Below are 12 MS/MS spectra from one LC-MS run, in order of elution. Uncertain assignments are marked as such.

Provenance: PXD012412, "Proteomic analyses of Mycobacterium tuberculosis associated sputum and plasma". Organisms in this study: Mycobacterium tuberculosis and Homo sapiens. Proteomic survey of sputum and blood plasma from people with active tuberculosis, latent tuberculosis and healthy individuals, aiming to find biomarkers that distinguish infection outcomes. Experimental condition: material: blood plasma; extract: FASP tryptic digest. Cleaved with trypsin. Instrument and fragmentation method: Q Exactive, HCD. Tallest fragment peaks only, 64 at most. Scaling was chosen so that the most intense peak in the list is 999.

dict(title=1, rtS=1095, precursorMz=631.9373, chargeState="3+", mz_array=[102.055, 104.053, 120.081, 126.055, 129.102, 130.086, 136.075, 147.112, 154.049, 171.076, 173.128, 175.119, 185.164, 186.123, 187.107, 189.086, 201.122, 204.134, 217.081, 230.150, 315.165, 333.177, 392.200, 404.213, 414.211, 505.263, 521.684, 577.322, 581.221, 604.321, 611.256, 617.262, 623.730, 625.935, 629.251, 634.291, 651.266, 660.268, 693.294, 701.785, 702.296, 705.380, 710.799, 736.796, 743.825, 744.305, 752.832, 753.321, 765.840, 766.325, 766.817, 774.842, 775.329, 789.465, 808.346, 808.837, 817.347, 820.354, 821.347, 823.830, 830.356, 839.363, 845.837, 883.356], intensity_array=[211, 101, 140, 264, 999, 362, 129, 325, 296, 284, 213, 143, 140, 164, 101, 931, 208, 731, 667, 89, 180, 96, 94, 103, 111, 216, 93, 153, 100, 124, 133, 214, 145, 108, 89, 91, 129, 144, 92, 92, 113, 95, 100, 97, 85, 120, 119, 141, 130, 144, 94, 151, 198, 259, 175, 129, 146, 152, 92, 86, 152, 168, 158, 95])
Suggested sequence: SEETKENEGFTVTAEGK plus a calcium ion in place of two protons (+37.947 Da), site not determined 90%
Fragment ions:
102.055 Imm-E
120.081 Imm-F
129.102 y1-H2O
130.086 y1-NH3
147.112 y1
173.128 internal TV-CO
186.123 y2-H2O
187.107 y2-NH3
189.086 a2
201.122 internal TV
204.134 y2
217.081 b2
230.150 internal TK
315.165 y3-H2O
333.177 y3
404.213 y4
505.263 y5
521.684 b9++
604.321 y6
625.935 p-H2O+++
651.266 y12-H2O++
660.268 y12++
705.380 y7
736.796 b13-H2O++
765.840 y14-H2O++
766.325 y14-NH3++
774.842 y14++
830.356 y15-H2O++
839.363 y15++
845.837 b15++

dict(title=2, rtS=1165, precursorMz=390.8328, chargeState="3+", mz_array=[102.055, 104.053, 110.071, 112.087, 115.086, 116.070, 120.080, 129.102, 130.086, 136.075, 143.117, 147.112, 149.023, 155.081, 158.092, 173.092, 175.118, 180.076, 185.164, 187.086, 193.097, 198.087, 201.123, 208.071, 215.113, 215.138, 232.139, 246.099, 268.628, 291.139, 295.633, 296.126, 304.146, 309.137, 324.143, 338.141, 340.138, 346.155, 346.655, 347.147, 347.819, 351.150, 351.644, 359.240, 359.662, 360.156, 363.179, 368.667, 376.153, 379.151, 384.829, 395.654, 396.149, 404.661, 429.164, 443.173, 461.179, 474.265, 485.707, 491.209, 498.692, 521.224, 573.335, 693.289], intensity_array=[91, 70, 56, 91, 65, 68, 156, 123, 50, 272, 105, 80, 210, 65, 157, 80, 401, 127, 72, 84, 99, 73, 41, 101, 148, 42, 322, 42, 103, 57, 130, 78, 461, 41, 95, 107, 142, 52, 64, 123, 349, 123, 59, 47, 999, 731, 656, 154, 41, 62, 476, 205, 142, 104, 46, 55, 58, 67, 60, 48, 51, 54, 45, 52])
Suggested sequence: EALQGVGDMGR, carrying a calcium ion in place of two protons (+37.947 Da) at an undetermined site 90%
Fragment ions:
102.055 a1
104.053 Imm-M
112.087 Imm-R-NH3
158.092 y1-NH3
173.092 a2
175.118 y1
215.113 y2-NH3
232.139 y2
324.143 y9+++
346.155 y3-NH3
347.819 y10+++
363.179 y3
384.829 p-H2O+++
429.164 y8++
485.707 y9++
521.224 y10++

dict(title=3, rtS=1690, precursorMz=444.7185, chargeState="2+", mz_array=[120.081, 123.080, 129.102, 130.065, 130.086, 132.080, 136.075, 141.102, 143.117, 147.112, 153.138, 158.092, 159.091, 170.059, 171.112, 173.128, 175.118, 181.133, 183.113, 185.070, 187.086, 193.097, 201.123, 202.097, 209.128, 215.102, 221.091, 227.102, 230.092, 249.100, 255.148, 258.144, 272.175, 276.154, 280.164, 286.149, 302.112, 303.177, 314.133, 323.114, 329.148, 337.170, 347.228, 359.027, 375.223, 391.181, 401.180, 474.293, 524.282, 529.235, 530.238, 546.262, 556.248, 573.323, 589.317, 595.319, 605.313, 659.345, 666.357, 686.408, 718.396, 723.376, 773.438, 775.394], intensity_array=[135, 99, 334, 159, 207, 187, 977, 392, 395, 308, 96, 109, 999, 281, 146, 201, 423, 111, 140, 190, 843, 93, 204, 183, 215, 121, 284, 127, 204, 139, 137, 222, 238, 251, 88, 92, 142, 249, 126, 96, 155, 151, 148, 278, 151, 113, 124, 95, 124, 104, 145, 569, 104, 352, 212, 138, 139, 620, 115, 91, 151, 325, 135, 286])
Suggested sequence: (+43.01)-WIADGQR 90%
Modifications: carbamylation on the N-terminus; Theoretical neutral mass: 887.4250 Da; Bond coverage: 5 of 6; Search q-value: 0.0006; Residues whose order the peaks leave open: A3-D4
Fragment ions:
158.092 y1-NH3
159.091 Imm-W
175.118 y1
202.097 a1
230.092 b1
286.149 y2-NH3
303.177 y2
529.235 b4
546.262 y5
659.345 y6

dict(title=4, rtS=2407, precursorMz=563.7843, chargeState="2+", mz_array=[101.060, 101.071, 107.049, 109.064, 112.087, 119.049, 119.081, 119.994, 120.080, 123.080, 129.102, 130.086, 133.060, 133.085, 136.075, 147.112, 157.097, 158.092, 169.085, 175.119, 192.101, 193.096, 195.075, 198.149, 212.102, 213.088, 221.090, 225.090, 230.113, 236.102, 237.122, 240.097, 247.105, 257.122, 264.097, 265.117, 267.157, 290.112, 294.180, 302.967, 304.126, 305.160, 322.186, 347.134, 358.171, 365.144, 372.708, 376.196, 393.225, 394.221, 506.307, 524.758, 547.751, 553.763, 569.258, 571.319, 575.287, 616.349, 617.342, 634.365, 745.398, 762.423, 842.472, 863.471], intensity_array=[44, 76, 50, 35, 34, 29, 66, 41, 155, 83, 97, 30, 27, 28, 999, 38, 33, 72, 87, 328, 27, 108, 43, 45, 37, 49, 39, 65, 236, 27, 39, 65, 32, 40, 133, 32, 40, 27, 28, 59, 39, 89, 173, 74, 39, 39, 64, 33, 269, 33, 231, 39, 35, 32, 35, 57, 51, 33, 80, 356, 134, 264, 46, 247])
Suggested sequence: (+43.01)-GYTQQLAFR 85%
Modifications: carbamylation on the N-terminus; Theoretical neutral mass: 1125.5567 Da; Bond coverage: 7 of 8; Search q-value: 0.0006; Residues whose order the peaks leave open: G1-Y2
Fragment ions:
101.071 Imm-Q
112.087 Imm-R-NH3
120.080 Imm-F
136.075 Imm-Y
158.092 y1-NH3
175.119 y1
212.102 internal TQ-H2O
230.113 internal TQ
236.102 a2
237.122 internal YT-CO
247.105 internal YT-H2O
257.122 internal QQ
264.097 b2
265.117 internal YT
305.160 y2-NH3
322.186 y2
347.134 b3-H2O
358.171 internal TQQ
365.144 b3
376.196 y3-NH3
393.225 y3
506.307 y4
617.342 y5-NH3
634.365 y5
745.398 y6-NH3
762.423 y6
863.471 y7

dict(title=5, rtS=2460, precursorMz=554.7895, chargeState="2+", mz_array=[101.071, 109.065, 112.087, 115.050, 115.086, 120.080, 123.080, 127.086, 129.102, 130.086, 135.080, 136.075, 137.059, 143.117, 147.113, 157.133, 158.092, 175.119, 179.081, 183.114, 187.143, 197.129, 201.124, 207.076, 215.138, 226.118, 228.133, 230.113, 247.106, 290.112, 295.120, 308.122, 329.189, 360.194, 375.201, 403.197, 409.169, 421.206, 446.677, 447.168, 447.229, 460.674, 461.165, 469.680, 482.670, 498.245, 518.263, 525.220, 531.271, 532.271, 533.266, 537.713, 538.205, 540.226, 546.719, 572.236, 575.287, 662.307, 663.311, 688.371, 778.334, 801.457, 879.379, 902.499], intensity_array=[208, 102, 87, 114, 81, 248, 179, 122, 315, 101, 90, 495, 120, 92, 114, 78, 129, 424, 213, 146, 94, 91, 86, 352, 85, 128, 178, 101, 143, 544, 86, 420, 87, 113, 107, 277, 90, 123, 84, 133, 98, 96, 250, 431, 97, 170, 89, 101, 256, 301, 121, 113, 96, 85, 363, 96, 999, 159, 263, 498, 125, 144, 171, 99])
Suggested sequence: (+43.01)-TYISLANQR 25%
Fragment ions:
101.071 Imm-Q
112.087 Imm-R-NH3
136.075 Imm-Y
158.092 y1-NH3
175.119 y1
290.112 b2-H2O
308.122 b2
403.197 b3-H2O
421.206 b3
688.371 y6
801.457 y7

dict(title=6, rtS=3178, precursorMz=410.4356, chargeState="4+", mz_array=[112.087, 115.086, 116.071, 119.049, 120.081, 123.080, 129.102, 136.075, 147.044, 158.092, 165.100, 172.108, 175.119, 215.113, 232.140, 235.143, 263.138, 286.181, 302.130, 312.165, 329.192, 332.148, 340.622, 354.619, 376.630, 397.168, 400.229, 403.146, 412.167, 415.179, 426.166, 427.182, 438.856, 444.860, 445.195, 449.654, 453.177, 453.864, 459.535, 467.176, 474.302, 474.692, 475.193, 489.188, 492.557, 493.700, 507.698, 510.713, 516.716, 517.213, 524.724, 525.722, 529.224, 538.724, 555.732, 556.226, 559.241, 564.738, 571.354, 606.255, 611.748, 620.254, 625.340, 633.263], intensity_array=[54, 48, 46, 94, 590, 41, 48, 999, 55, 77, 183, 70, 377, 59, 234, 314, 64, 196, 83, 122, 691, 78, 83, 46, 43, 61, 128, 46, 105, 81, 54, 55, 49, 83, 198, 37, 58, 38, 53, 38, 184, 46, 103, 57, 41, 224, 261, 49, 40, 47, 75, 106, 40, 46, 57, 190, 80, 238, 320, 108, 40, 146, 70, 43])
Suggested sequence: YVTSAPMPEPQAPGR, carrying a calcium ion in place of two protons (+37.947 Da) at an undetermined site 90%
Fragment ions:
112.087 Imm-R-NH3
136.075 Imm-Y
158.092 y1-NH3
165.100 y3++
175.119 y1
215.113 y2-NH3
232.140 y2
235.143 a2
263.138 b2
312.165 y3-NH3
329.192 y3
400.229 y4
445.195 y8++
510.713 y9++
559.241 y10++
625.340 y6

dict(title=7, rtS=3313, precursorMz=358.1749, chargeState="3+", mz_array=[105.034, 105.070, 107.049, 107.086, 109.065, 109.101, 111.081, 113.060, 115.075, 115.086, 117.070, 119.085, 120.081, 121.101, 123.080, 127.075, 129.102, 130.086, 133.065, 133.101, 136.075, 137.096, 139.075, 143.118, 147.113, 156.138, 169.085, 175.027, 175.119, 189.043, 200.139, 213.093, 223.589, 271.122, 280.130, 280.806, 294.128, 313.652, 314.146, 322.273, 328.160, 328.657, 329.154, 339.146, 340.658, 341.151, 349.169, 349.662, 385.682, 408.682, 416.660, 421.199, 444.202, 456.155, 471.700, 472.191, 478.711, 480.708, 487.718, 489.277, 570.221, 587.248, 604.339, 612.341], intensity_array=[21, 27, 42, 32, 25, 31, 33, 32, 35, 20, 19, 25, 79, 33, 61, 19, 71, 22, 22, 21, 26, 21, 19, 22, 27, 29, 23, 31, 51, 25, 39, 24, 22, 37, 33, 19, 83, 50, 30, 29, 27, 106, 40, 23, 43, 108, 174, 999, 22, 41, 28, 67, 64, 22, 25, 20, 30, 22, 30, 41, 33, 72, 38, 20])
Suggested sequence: unassigned

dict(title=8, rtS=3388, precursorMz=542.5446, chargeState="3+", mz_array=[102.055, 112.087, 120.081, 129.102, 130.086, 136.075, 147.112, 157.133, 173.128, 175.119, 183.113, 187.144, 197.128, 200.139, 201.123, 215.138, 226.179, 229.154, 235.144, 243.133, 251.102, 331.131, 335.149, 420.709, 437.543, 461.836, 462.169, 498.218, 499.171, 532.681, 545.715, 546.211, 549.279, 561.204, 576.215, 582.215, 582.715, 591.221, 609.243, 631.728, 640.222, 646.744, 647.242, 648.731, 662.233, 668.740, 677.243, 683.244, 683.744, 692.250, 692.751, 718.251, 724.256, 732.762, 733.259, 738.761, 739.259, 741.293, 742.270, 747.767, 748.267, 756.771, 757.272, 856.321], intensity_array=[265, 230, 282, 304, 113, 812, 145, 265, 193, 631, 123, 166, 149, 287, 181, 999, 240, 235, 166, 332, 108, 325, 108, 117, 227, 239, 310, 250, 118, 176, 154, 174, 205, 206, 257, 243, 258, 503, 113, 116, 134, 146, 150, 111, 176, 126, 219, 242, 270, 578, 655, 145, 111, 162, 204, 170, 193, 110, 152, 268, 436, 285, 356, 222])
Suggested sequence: LESDVSAQMEYC(+57.02)R with a calcium ion in place of two protons (+37.947 Da); the site is not settled 90%
Fragment ions:
102.055 Imm-E
112.087 Imm-R-NH3
136.075 Imm-Y
175.119 y1
215.138 a2
243.133 b2
335.149 y2
461.836 y11+++
462.169 y11+++ M+1
609.243 y4-H2O
640.222 y10-NH3++
648.731 y10++
683.244 y11-H2O++
683.744 y11-NH3++
692.250 y11++
692.751 y11++ M+1
747.767 y12-H2O++
748.267 y12-H2O++ M+1
756.771 y12++
757.272 y12++ M+1

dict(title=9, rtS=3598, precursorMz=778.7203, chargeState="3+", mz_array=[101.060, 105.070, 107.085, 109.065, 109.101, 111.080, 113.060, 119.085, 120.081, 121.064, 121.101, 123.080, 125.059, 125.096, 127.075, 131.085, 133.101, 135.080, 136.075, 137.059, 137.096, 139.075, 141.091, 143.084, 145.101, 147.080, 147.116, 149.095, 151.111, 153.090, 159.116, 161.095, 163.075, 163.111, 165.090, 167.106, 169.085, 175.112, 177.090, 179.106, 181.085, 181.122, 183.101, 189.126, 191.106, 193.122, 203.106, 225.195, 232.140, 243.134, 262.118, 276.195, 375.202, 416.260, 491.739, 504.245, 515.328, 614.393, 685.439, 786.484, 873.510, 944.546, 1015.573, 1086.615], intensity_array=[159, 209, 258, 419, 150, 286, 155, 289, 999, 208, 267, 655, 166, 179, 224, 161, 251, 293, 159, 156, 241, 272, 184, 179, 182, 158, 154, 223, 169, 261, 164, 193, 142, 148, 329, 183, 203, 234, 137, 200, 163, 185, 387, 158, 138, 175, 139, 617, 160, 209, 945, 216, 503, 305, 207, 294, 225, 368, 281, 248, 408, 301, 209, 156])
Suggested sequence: (+43.01)-AFLEVNEEGSEAAASTAVVIAGR 90%
Modifications: carbamylation on the N-terminus; Theoretical neutral mass: 2333.1499 Da; Bond coverage: 13 of 22; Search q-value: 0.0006; Residues whose order the peaks leave open: A1-F2, V5-E11, I20-A21, G22-R23
Fragment ions:
120.081 Imm-F
232.140 y2
262.118 b2
375.202 b3
416.260 y4
504.245 b4
515.328 y5
614.393 y6
685.439 y7
786.484 y8
873.510 y9
944.546 y10
1015.573 y11
1086.615 y12

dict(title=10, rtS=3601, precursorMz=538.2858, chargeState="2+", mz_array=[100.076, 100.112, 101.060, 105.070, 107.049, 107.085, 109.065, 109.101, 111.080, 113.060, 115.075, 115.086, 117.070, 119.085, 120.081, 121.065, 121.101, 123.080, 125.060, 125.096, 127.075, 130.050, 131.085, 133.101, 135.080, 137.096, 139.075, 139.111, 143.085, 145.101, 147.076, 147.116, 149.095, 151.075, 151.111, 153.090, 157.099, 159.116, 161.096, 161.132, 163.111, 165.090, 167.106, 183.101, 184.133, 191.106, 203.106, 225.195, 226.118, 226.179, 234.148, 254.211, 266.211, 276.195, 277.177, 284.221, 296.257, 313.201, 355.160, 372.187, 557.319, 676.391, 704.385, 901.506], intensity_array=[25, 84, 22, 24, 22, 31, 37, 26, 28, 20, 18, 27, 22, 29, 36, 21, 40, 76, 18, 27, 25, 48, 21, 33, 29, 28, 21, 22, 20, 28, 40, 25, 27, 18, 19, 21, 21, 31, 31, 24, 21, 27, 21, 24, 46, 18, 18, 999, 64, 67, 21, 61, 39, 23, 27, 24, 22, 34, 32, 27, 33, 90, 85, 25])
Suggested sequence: (+43.01)-IRPFFPQQ 35%
Fragment ions:
120.081 Imm-F
130.050 y1-NH3
147.076 y1
157.099 b1
313.201 b2
355.160 y3-NH3
372.187 y3
557.319 b4
676.391 a5
704.385 b5

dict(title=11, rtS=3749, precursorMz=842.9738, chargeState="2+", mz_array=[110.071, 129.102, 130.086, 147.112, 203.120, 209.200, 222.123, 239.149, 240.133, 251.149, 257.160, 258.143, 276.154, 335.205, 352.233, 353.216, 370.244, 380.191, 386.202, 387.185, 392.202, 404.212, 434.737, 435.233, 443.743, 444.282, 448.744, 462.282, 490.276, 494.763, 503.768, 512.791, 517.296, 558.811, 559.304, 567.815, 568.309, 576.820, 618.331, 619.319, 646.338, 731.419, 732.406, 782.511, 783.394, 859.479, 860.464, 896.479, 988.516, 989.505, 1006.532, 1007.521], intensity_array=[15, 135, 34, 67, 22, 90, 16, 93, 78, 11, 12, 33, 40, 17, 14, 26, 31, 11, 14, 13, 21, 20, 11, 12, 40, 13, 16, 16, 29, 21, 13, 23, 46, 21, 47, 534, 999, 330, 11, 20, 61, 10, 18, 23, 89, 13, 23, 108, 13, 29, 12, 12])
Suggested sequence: SILTRHHRLHTGEK 25%; QEKVIFDQLVVTHK as its M+1 isotope 20%
Fragment ions, assuming the first:
110.071 Imm-H
129.102 y1-H2O
130.086 y1-NH3
147.112 y1
258.143 y2-H2O
276.154 y2

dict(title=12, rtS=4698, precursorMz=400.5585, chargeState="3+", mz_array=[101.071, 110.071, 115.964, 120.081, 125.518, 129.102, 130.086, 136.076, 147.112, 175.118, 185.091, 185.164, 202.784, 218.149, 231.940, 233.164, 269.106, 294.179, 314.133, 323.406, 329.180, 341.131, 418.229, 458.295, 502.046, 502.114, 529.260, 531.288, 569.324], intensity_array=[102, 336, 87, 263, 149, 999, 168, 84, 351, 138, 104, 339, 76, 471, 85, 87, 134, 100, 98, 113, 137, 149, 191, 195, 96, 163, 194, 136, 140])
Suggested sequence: KKGYIWEFK as its M+1 isotope 55%; KIRMHQTSAK 10%
Fragment ions, assuming the first:
120.081 Imm-F
129.102 b2++
130.086 y1-NH3
136.076 Imm-Y
147.112 y1
294.179 y2